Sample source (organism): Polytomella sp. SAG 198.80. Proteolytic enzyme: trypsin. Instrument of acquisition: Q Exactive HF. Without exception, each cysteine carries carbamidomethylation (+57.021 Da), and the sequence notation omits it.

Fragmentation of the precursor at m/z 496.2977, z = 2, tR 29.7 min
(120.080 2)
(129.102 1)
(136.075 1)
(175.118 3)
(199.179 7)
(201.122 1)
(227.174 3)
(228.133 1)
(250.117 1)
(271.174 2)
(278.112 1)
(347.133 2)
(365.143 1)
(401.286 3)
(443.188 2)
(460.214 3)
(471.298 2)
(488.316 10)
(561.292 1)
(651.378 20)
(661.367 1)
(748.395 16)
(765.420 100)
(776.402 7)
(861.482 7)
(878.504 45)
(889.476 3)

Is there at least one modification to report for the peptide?
No, nothing to report.

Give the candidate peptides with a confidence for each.
- ILNYSLIR - 0.99

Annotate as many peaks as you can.
imm(Y) 136.075 | y(1) 175.118 | a(2) 199.179 | SL internal 201.122 | b(2) 227.174 | LN internal 228.133 | NY-CO internal 250.117 | y(2)-NH3 271.174 | NY internal 278.112 | NYS-H2O internal 347.133 | NYS internal 365.143 | y(3) 401.286 | y(4) 488.316 | y(5) 651.378 | y(6)-NH3 748.395 | y(6) 765.420 | y(7)-NH3 861.482 | y(7) 878.504

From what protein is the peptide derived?
Brix domain-containing protein (PPAR00522_LOCUS14066, A0A7S0V488, Polytomella parva), residues 109 to 116.

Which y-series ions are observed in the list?
y1, y3, y4, y5, y6 and y7.